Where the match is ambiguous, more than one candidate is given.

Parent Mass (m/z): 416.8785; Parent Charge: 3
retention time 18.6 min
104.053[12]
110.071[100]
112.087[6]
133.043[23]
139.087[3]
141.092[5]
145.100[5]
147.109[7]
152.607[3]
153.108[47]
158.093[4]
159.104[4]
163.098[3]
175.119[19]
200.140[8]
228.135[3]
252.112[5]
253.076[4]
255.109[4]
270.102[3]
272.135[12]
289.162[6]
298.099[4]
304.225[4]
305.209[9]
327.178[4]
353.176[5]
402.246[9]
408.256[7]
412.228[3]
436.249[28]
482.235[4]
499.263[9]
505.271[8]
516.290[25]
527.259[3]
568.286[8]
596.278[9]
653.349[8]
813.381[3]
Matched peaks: 175.119 y1, 289.162 y2, 402.246 y3, 516.290 y4, 653.349 y5, 327.178 y5^2, 813.381 y6, 436.249 b1, 158.093 y1-NH3, 272.135 y2-NH3, 499.263 y4-NH3, 408.256 a1, 568.286 a2, 200.140 int(NI-CO), 228.135 int(NI), 270.102 int(C[+57.0215]H-CO), 298.099 int(C[+57.0215]H), 104.053 immonium M, 110.071 immonium H, 112.087 immonium R-NH3, 133.043 immonium C(cam)
Best candidate: [+304.2054]-MC[+57.0215]HNINR
Reliability: 99%
Also possible: -
Elemental formula: C43[13C]7H85N18[15N]O14S2
Monoisotopic mass: 1247.6170 Da
Mass error: -2.7 ppm
Intensity explained: 69%
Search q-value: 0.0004
Observed mass: 1247.614 Da
Residues the ladder does not order: none

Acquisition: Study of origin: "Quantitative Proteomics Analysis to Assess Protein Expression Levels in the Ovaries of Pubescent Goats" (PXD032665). Material from Capra hircus was analysed. The sample: strain: Anhui white goat; material: ovary; itraq mix: prepubertal and pubertal ovaries. Cleavage enzyme: trypsin. These spectra were measured on Q Exactive HF.